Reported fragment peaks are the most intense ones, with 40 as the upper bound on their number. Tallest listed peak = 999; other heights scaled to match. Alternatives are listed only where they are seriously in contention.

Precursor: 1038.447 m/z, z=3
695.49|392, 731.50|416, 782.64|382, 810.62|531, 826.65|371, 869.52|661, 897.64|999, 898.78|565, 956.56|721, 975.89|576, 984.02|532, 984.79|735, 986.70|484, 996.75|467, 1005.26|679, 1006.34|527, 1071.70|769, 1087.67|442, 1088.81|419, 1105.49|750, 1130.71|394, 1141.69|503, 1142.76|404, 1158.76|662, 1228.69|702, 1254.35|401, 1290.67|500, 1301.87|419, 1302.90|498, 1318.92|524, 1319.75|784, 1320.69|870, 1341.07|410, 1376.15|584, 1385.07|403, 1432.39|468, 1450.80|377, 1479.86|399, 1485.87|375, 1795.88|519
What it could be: no confident match
Precursor neutral mass: 3112.319 Da

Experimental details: The sample was sourced from Homo sapiens. Sample conditions: strain: MDA-MB-231; material: cells; extract: avidin pulldown of biotinylated proteins. Proteins were cut into peptides with trypsin. MS instrument: LTQ Orbitrap Velos. Low-resolution MS/MS; allow 0.5 m/z on fragment masses.